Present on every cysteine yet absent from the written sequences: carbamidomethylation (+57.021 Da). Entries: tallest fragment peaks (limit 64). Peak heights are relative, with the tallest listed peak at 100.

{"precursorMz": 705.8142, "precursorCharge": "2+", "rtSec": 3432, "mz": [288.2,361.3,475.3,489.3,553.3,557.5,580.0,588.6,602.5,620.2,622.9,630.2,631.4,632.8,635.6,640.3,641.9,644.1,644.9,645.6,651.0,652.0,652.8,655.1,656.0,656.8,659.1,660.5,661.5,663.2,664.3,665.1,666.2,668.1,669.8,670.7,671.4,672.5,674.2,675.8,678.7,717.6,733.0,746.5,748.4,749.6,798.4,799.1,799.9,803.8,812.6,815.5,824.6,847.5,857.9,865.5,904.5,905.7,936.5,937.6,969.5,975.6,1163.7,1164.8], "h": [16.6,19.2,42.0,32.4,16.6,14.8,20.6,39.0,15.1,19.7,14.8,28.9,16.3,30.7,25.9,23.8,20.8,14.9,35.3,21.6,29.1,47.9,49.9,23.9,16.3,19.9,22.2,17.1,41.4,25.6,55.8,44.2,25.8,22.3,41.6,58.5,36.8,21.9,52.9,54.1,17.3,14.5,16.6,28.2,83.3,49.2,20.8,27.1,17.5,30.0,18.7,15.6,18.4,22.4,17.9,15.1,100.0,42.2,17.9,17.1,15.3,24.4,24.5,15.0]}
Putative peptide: SCSTAGVCINWR
ID confidence: firm, 99%
Error: -2.9 ppm | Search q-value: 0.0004 | Measured neutral mass: 1409.614 Da
Peak identities:
  361.3 y(2)
  475.3 y(3)
  489.3 b(5)-H2O
  588.6 y(4)
  663.2 b(7)
  748.4 y(5)
  749.6 y(5) iso1
  847.5 y(6)
  904.5 y(7)
  936.5 b(9)
  975.6 y(8)
  1163.7 y(10)
  1164.8 y(10) iso1

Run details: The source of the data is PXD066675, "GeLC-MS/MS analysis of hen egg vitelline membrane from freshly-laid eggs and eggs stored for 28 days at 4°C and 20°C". Species of origin: Gallus gallus. The study asks how the proteome of the hen egg vitelline membrane changes during 28 days of egg storage at 4 °C and at 20 °C. Membranes from freshly laid eggs and from stored eggs were pooled (six pools of four eggs per condition) and analysed by label-free GeLC-MS/MS in technical triplicate. Freeze-dried vitelline membranes solubilised in SDS/β-mercaptoethanol, pooled, short SDS-PAGE concentration, in-gel trypsin digestion, C18 desalting; nanoLC (50 cm C18, 120 min gradient) on LTQ Orbitrap Velos Pro; XIC label-free quantification. Recorded for this sample: strain: Lohmann Tradition laying hens; material: egg vitelline membrane; time: 0 days (freshly laid); treatment: none (freshly laid). Proteins were cut into peptides with trypsin. Note that the instrument was LTQ Orbitrap Velos. MS2 resolution: low (0.5 m/z tolerance).